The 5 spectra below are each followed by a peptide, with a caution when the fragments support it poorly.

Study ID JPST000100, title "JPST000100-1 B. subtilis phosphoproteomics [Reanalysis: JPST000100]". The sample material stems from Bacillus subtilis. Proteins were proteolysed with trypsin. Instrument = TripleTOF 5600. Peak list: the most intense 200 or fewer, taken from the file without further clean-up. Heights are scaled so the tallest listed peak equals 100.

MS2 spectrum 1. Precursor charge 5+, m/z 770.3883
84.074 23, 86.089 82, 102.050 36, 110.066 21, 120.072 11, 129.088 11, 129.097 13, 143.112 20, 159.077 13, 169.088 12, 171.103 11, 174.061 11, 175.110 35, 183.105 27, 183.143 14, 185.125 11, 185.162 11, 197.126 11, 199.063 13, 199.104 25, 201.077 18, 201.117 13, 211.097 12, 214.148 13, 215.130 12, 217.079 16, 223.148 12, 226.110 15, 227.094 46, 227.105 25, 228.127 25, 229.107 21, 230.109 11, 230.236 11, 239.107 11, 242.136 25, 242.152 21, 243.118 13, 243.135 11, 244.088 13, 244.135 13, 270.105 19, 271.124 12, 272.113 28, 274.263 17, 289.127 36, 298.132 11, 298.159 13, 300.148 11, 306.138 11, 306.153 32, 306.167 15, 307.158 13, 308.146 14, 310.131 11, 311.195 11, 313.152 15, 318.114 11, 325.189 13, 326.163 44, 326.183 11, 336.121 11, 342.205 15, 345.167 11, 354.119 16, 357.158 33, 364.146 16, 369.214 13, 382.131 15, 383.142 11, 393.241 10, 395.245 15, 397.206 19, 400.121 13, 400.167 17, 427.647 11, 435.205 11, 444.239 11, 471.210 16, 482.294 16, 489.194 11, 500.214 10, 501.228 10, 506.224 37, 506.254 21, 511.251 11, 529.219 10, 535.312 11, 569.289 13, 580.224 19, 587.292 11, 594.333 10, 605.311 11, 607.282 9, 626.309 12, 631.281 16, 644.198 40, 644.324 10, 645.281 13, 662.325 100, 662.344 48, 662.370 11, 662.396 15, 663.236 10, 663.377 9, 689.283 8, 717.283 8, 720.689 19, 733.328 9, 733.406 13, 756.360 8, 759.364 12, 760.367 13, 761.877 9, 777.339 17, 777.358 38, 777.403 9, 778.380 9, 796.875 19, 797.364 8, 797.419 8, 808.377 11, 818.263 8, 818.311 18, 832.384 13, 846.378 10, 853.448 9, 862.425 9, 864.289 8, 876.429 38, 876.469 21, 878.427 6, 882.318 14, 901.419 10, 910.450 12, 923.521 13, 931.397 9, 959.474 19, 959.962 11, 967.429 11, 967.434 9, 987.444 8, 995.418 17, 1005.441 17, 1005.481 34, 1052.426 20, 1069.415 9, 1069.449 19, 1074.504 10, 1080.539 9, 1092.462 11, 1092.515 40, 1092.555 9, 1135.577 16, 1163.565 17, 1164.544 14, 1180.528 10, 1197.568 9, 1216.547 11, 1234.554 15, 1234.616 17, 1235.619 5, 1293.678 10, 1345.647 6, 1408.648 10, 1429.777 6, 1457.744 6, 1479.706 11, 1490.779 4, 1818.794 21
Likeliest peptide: M[Oxidation]DHEDTHLGKVEIAPEVIEVIAGIAASEVDGVAEMR picked at isotope +1 (90%)
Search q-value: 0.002
Fragment annotation: 242.152 IAG internal, 306.167 y2, 342.205 VEI internal, 400.121 b3, 435.205 y3, 489.194 b8-H2O++, 587.292 y5-H2O, 605.311 y5, 631.281 b11-H2O++, 644.198 b5, 644.324 y6-H2O, 662.325 y6, 720.689 b19+++, 759.364 y7-H2O, 760.367 y7-H2O iso1, 777.358 y7, 796.875 b14++, 818.311 b7-CH4SO, 864.289 b7-H2O, 876.429 y8, 882.318 b7, 901.419 b16-NH3++, 931.397 b8-CH4SO, 959.474 b17++, 987.444 y9-H2O, 1005.481 y9, 1052.426 b9, 1074.504 y10-H2O, 1080.539 b19++, 1092.515 y10, 1163.565 y11, 1180.528 b10, 1216.547 y12-H2O, 1234.554 y12, 1408.648 b12

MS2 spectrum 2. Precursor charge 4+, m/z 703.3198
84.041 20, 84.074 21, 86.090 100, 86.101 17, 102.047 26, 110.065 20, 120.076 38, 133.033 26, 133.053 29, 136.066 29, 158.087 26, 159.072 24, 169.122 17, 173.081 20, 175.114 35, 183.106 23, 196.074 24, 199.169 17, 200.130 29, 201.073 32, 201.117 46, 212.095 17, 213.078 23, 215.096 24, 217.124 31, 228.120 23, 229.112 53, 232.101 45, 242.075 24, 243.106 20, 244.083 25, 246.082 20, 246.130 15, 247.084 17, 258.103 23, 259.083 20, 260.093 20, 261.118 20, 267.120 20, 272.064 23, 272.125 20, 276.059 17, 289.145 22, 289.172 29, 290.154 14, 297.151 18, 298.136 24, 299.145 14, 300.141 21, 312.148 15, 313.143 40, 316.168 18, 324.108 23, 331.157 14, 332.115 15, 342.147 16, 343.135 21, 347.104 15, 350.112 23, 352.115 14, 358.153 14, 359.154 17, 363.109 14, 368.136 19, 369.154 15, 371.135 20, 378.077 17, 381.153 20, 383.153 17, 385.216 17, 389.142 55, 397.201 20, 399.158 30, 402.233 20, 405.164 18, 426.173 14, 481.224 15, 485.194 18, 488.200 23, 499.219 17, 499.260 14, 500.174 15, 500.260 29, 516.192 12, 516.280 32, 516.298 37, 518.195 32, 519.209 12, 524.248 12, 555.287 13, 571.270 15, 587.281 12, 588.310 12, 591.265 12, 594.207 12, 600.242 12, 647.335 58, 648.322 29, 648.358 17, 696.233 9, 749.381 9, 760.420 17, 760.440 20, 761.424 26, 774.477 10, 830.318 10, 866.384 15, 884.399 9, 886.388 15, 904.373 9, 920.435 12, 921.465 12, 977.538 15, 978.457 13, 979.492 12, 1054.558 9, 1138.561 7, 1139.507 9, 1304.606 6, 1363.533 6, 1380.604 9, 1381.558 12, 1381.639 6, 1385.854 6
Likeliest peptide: VEC[Carbamidomethyl]VEETGAEVLIGADC[Carbamidomethyl]GC[Carbamidomethyl]LMNIGGR picked at isotope +1 (60%)
Fragment annotation: 371.135 b3-H2O, 385.216 y4-NH3, 389.142 b3, 499.260 y5-NH3, 500.260 y5-NH3 iso1, 516.298 y5, 647.335 y6, 760.420 y7, 761.424 y7 iso1, 904.373 b8, 920.435 y8, 1363.533 y13-NH3, 1380.604 y13

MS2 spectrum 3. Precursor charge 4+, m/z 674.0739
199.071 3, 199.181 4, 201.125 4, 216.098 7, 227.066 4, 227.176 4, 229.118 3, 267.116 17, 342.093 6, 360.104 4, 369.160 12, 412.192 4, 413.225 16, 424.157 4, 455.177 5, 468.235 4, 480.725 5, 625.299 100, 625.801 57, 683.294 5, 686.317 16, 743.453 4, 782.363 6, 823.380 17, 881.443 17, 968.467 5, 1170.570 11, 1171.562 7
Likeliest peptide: EDDLLIITADHGNDPIHHGTDHTR picked at isotope +1 (85%)
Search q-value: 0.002
Fragment annotation: 227.066 b2-H2O, 342.093 b3-H2O, 360.104 b3, 412.192 y7++, 413.225 y3, 424.157 DHGN internal, 455.177 b4-H2O, 480.725 y8++, 686.317 y6, 823.380 y7, 1170.570 y10

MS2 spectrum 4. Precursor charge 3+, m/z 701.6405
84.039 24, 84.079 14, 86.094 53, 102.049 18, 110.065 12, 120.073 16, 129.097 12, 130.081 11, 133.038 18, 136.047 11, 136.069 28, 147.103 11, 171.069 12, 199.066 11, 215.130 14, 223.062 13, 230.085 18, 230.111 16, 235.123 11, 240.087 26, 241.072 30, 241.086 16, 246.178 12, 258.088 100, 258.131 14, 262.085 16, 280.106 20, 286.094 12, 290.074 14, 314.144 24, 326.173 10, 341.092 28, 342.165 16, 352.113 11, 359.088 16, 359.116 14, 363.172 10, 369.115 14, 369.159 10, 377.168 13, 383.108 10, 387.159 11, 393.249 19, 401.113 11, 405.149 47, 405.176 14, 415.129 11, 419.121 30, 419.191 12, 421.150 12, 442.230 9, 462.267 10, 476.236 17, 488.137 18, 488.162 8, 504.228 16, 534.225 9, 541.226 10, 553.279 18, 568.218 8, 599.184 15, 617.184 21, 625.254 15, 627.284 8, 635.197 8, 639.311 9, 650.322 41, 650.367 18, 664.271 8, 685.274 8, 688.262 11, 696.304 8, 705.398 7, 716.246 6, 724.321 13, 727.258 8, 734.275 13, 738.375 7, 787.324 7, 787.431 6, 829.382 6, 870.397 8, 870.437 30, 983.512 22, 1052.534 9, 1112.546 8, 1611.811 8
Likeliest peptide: ESC[Carbamidomethyl]EEVEQELGYPC[Carbamidomethyl]FVK (99%)
Fragment annotation: 84.079 imm K-NH3, 86.094 imm L/I, 246.178 y2, 393.249 y3, 488.137 b4-H2O, 553.279 y4, 617.184 b5-H2O, 635.197 b5, 650.322 y5, 716.246 b6-H2O, 734.275 b6, 983.512 y8, 1112.546 y9

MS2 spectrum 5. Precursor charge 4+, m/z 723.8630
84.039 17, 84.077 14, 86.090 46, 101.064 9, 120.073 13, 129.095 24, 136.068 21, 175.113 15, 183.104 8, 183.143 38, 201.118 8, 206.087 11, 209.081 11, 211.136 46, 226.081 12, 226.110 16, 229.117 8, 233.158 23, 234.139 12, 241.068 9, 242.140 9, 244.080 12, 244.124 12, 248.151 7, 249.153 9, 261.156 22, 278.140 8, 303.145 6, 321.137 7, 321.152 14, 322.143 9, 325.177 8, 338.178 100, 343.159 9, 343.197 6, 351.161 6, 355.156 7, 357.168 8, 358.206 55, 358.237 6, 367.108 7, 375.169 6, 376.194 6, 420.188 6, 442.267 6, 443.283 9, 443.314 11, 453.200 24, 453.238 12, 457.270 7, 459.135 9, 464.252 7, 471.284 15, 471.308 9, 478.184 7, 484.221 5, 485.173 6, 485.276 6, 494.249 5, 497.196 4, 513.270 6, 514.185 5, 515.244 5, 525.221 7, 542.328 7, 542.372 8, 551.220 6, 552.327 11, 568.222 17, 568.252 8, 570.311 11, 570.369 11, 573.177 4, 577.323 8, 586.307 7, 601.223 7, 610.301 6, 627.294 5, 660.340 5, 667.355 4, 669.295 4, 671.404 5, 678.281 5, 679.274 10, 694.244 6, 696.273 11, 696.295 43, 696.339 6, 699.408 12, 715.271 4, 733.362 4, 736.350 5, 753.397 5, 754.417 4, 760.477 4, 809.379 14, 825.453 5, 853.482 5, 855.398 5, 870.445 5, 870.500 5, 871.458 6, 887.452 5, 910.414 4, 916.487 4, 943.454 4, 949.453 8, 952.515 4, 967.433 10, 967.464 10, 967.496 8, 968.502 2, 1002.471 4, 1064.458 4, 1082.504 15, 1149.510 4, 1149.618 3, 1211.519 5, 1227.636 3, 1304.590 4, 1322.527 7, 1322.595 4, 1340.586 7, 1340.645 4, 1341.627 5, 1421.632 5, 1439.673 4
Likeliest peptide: PLFIVENGLGAVDKVEEDGTIQDDYR (90%)
Fragment annotation: 321.152 y2-NH3, 338.178 y2, 343.159 VEN internal, 343.197 VDK internal, 358.206 b3, 442.267 VDKV internal, 453.200 y3, 484.221 y8++, 542.372 a5, 551.220 y4-NH3, 570.369 b5, 678.281 y5-H2O, 679.274 y5-NH3, 696.295 y5, 699.408 b6, 809.379 y6, 910.414 y7, 949.453 y8-H2O, 967.433 y8, 1064.458 y9-H2O, 1211.519 y10, 1322.527 y11-H2O, 1340.586 y11, 1341.627 y24++, 1421.632 y12-H2O